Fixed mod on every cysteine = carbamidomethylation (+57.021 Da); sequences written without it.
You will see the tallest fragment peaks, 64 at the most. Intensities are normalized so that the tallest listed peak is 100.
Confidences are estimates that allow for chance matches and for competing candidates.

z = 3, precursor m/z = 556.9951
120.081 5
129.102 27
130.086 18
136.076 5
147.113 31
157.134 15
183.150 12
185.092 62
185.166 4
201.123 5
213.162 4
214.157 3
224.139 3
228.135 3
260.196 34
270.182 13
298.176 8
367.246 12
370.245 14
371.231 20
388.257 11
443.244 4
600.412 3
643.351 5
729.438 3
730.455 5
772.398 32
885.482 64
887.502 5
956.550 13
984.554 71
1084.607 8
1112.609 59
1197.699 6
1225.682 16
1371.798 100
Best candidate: (ac)-AALPIRFEELVQLK
Estimated probability: 0.99
Mods: acetylation on the N-terminus
Formula: C78H129N19O21
Theoretical neutral mass: 1667.9610 Da
Error: +1.5 ppm
Explained intensity: 57%
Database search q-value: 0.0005
Source protein: Clathrin heavy chain (BJF96_g10103, A0A2J8E1J3)
Species: Verticillium dahliae
Observed mass: 1667.963 Da
Order taken from the database: A1-A2, P4-E9, L10-V11
Peak assignments:
- 147.113: y1 +K
- 260.196: y2 +L
- 388.257: y3 +Q
- 600.412: y5 +LV
- 1371.798: y11
- 185.092: b2 +(ac)-AA
- 298.176: b3 +L
- 129.102: y1-H2O
- 130.086: y1-NH3
- 370.245: y3-H2O
- 371.231: y3-NH3
- 270.182: a3
- 185.166: internal-LV-CO
- 213.162: internal-LV
- 228.135: internal-VQ
- 367.246: internal-PIR
- 772.398: internal-PIRFEE
- 120.081: imm F

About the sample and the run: In terms of species, the sample is from Verticillium dahliae JR2. The sample: strain: JR2; material: mycelium; medium: potato dextrose medium; time: 72 h growth; extract: GFP-Trap affinity pull-down. Proteins were cut into peptides with trypsin. MS instrument: Q Exactive HF. Fragment m/z values are singly charged equivalents where a charge could be assigned, and as recorded otherwise.